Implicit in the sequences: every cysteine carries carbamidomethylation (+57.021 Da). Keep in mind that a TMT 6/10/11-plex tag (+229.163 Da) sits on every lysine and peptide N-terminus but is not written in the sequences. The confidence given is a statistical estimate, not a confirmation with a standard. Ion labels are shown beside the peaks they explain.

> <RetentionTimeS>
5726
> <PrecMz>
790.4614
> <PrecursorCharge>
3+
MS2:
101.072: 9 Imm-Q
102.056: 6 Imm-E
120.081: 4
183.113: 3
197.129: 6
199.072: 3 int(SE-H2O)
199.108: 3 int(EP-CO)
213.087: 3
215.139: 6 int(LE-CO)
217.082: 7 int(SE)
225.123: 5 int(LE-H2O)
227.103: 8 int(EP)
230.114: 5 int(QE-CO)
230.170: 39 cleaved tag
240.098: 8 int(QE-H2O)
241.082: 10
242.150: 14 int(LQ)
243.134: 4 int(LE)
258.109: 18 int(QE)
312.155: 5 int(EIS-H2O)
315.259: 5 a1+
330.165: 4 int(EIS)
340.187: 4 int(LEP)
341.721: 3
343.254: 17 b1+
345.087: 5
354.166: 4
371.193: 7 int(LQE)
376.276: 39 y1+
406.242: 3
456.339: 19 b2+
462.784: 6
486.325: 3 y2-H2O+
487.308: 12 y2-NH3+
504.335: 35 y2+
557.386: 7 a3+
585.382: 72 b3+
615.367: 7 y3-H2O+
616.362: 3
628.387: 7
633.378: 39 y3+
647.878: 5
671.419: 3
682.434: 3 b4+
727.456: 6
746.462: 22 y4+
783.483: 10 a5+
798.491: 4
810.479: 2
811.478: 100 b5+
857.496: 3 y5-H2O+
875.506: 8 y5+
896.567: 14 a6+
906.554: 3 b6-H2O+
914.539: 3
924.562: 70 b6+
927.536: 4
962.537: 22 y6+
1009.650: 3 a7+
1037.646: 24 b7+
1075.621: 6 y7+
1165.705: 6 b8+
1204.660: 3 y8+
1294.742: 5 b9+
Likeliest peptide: LLEPELLQEISEIEQK
Confidence: almost certain, 99%
Mods: only the fixed ones | Formula: C101[13C]8H183N21[15N]2O34 | Monoisotopic mass: 2368.3507 Da | Mass error: +4.9 ppm | Bond coverage: 15 of 15 | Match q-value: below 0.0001 | Neutral mass: 2368.362 Da | Residues the ladder does not order: none
Probably mixed in: AVLDVAETGTEAAAATGVIGGIR, 3+, precursor 791.11. Ions: 628.387 b4+, 671.419 y7+, 727.456 b5+, 798.491 b6+, 914.539 y10+, 927.536 b7+

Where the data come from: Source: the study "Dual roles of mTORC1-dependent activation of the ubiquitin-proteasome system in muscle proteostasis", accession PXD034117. Biological source: Mus musculus. Recorded for this sample: material: skeletal muscle. Enzyme used for proteolysis: trypsin. Instrument for these spectra: Q Exactive HF.